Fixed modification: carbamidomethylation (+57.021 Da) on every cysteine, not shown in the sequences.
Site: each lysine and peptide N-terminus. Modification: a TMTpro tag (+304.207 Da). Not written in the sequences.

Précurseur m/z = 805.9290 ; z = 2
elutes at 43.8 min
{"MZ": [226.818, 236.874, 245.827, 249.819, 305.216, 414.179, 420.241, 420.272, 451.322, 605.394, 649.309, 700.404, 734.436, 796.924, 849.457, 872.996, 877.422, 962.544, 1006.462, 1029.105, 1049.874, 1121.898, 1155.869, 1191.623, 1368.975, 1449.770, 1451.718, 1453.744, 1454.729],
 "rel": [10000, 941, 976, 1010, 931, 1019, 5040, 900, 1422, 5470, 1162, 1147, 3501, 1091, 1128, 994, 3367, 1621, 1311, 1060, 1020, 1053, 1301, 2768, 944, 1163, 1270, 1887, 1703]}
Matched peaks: {"451.322": "y1 +K", "605.394": "y3 +PG", "734.436": "y4 +E", "849.457": "y5 +D", "962.544": "y6 +I", "1191.623": "y9 +GGD", "420.241": "b1 +N[Deamidated]", "649.309": "b4 +GGD", "877.422": "b6 +ID", "1006.462": "b7 +E", "796.924": "precursor-H2O++", "305.216": "tag ion"}
Candidate: N[Deamidated]GGDIDEPGK
Reliability: 99%
PTMs: deamidation on N1
Theoretical neutral mass: 1609.8445 Da
Intensity explained: 50%
Bonds covered: 6 of 9
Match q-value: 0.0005
Observed mass: 1609.843 Da
Order not fixed by the main ion series: G2-D4, P8-G9

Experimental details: Digestion: trypsin. For these measurements the instrument was Orbitrap Fusion Lumos.